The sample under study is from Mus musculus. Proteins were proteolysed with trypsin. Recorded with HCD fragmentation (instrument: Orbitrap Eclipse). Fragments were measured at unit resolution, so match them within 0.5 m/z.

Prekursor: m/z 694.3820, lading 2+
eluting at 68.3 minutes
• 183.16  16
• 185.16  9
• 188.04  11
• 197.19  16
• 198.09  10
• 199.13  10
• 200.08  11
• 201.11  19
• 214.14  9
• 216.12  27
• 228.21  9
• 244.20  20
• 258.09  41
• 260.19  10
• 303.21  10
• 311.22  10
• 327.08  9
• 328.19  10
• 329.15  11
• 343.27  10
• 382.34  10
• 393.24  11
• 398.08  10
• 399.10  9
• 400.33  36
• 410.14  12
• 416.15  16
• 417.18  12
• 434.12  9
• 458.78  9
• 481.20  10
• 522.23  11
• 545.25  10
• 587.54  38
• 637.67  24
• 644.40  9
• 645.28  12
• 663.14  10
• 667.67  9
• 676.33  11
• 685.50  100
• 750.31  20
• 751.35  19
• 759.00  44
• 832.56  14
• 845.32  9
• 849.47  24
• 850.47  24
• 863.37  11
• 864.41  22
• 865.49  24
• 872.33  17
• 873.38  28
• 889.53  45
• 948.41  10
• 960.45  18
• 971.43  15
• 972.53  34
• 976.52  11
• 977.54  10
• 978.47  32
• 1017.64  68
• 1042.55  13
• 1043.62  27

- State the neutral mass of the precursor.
  In daltons, 1386.749, from (m/z − 1.00728) × 2.

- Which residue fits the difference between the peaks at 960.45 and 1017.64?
  The observed gap, 57.19, agrees with the residue mass of glycine (G), 57.02.

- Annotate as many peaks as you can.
  * 303.21 = y3 +VGK
* 400.33 = y4 +P
* 832.56 = y8
* 889.53 = y9 +G
* 960.45 = y10 +A
* 1017.64 = y11 +G
* 201.11 = b2 +SL
* 258.09 = b3 +G
* 382.34 = y4-H2O
* 183.16 = b2-H2O
* 410.14 = b5-H2O
* 343.27 = a4 or y7++
* 481.20 = b6-H2O or y10++

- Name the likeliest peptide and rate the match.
  SLGLGAGFPSTPVGK
Confidence in the match: almost certain

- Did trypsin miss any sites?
  No.